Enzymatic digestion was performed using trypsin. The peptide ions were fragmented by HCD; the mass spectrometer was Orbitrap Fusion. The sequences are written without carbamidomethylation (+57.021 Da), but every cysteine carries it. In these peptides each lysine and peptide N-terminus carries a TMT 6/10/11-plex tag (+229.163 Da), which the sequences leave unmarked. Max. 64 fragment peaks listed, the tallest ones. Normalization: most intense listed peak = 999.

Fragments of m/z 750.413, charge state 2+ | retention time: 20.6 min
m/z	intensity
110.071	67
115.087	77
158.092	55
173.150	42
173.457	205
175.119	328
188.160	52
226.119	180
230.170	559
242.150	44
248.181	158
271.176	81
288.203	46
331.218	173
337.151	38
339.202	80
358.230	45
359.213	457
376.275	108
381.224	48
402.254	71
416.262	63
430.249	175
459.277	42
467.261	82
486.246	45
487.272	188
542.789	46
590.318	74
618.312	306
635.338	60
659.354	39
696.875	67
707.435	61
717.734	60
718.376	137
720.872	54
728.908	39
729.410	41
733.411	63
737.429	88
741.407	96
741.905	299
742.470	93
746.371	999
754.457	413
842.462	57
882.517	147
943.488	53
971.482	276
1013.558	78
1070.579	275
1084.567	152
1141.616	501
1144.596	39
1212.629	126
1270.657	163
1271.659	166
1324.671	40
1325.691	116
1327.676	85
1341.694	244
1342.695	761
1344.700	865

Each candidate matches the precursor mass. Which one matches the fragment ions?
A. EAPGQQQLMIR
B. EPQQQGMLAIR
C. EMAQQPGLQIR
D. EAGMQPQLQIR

Candidate D: EAGMQPQLQIR.

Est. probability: 99%
What each peak is: 746.37: b5, 230.17: whole tag, 1141.62: y10, 359.21: b1, 754.46: y6, 175.12: y1, 618.31: b4, 741.91: p-NH3^2+, 971.48: b7, 1070.58: y9, 487.27: b3, 226.12: int(QP), 430.25: b2, 331.22: a1, 1084.57: b8, 882.52: y7, 718.38: a5, 1212.63: b9, 741.41: p-H2O^2+, 737.43: y6-NH3, 467.26: int(QPQL), 271.18: y2-NH3, 339.20: int(PQL), 1013.56: y8, 590.32: a4, 402.25: a2, 416.26: y3, 158.09: y1-NH3, 943.49: a7, 288.20: y2, 242.15: int(QL), 459.28: a3